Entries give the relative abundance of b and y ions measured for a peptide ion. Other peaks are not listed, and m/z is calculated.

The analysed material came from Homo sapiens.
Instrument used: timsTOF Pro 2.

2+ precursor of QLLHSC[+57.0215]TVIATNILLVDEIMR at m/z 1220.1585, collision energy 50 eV
355.234	76	b3
492.293	100	b4
579.325	66	b5
663.313	74	y5
762.381	74	y6
875.466	29	y7
939.472	66	b8
1052.556	87	b9
1123.593	26	b10
1215.677	37	y10
1316.724	26	y11
1500.845	26	y13

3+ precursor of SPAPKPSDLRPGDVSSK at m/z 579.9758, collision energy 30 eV
256.129	35	b3
321.177	31	y3
420.245	15	y4
423.227	17	y8(2+)
479.769	100	y9(2+)
481.277	28	b5
525.291	6	b10(2+)
580.799	34	y11(2+)
629.325	95	y12(2+)
659.841	6	b13(2+)
689.346	21	y7
693.373	28	y13(2+)
741.899	25	y14(2+)
752.891	17	b15(2+)
777.418	13	y15(2+)
780.389	25	b8
796.407	34	b16(2+)
845.448	23	y8
958.532	32	y9
1049.574	6	b10
1160.591	6	y11
1257.643	55	y12
1385.738	14	y13

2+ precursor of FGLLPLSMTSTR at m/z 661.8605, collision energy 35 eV
205.097	34	b2
318.181	46	b3
363.199	34	y3
464.246	13	y4
528.318	31	b5
595.287	21	y5
641.402	7	b6
682.319	8	y6
795.403	39	y7
892.456	100	y8
1005.540	18	y9

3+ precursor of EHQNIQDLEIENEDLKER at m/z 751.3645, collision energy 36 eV
267.109	31	b2
395.167	58	b3
395.209	66	y6(2+)
432.257	26	y3
452.230	29	y7(2+)
489.736	55	b8(2+)
545.341	29	y4
573.293	78	y9(2+)
622.294	16	b5
660.367	60	y5
750.353	26	b6
751.870	25	y12(2+)
903.453	21	y7
993.492	100	y16(2+)
1032.496	52	y8
1107.506	27	b9
1145.580	34	y9
1387.706	46	y11

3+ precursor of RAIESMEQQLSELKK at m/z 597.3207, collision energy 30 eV
302.687	8	y5(2+)
470.272	30	b4
537.256	19	b9(2+)
557.304	19	b5
604.366	8	y5
688.345	100	b6
717.451	60	y6
817.387	33	b7

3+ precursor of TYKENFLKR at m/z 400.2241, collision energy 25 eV
282.187	79	y4(2+)
303.214	56	y2
416.298	100	y3
467.777	71	y7(2+)
563.366	57	y4
677.409	60	y5
806.452	65	y6

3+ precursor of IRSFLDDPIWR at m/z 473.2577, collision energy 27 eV
357.224	61	b3
361.198	85	y2
366.706	89	b6(2+)
474.282	76	y3
504.293	97	b4
571.335	100	y4
617.377	73	b5
652.841	83	y10(2+)
732.404	17	b6
801.389	64	y6
847.431	15	b7

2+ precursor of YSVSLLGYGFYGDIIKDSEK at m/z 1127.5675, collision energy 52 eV
363.187	47	y3
947.504	100	y8
1004.526	53	y9
1167.589	53	y10
1314.658	28	y11
1371.679	51	y12
1535.742	60	b14

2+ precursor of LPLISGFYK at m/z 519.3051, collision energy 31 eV
211.144	100	b2
310.176	73	y2
324.228	18	b3
457.245	18	y3
514.266	22	y4
601.298	25	y5
714.382	35	y6
827.466	23	y7
924.519	9	y8

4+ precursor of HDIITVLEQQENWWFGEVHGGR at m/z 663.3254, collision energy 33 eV
253.093	29	b2
289.162	46	y3
356.180	30	y7(2+)
366.177	42	b3
426.221	100	y4
429.714	44	y8(2+)
461.256	37	b8(2+)
479.261	93	b4
522.754	75	y9(2+)
525.285	28	b9(2+)
525.289	42	y5
580.309	31	b5
672.815	41	y11(2+)
679.377	33	b6
711.353	79	y7
792.461	61	b7
801.366	39	y13(2+)
858.422	57	y8
921.504	62	b8
929.916	41	y15(2+)
1044.501	27	y9
1049.563	51	b9
1230.580	31	y10
1473.666	17	y12

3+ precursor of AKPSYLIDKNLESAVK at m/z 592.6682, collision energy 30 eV
246.181	40	y2
404.250	53	y4
444.761	46	y8(2+)
502.275	22	y9(2+)
533.293	40	y5
547.287	47	b5
558.817	38	y10(2+)
615.359	18	y11(2+)
646.377	18	y6
696.890	50	y12(2+)
730.393	19	b13(2+)
740.406	38	y13(2+)
760.420	28	y7
773.456	35	b7
788.933	100	y14(2+)
852.980	16	y15(2+)
888.483	35	b8
888.515	32	y8
1003.542	42	y9
1116.626	19	y10
1229.710	26	y11
1372.747	48	b12
1392.773	17	y12

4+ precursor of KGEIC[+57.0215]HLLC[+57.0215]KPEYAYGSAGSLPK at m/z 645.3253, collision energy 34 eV
244.166	100	y2
357.250	100	y3
363.174	56	b6(2+)
428.250	52	b4
440.232	14	y9(2+)
476.258	43	b8(2+)
501.303	72	y5
556.273	33	b9(2+)
572.340	78	y6
588.281	16	b5
620.320	70	b10(2+)
659.372	14	y7
670.330	32	y13(2+)
716.394	57	y8
725.340	13	b6
734.378	35	y14(2+)
838.424	65	b7
850.418	68	b14(2+)
879.457	59	y9
927.477	52	y17(2+)
950.494	14	y10
951.508	44	b8
1003.977	13	b17(2+)
1113.557	49	y11
1239.634	51	b10

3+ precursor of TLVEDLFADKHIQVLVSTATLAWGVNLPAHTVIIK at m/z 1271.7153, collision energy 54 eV
215.139	74	b2
373.281	18	y3
878.546	19	y8
911.509	100	b16(2+)
1183.652	40	b22(2+)
1261.763	18	y12
1276.692	98	b23(2+)
1354.737	53	b25(2+)
1405.326	18	y26(2+)
1447.842	47	y13
1518.879	18	y14
1609.858	42	b14

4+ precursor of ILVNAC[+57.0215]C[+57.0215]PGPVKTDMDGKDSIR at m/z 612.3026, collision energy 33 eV
326.244	37	b3
338.193	91	y6(2+)
375.235	33	y3
461.227	76	y8(2+)
490.262	53	y4
518.740	100	y9(2+)
569.264	62	y10(2+)
618.357	53	y5
633.311	29	y11(2+)
655.341	49	b12(2+)
671.354	29	b6
675.378	64	y6
682.846	32	y12(2+)
731.372	63	y13(2+)
759.883	59	y14(2+)
790.405	31	y7
808.409	68	y15(2+)
888.424	33	y16(2+)
921.446	33	y8
928.438	55	b8
968.440	49	y17(2+)
1003.958	13	y18(2+)
1036.484	88	b19(2+)
1060.980	15	y19(2+)
1110.514	56	y20(2+)
1137.521	82	y10
1265.615	45	y11
1461.737	27	y13
1615.811	95	y15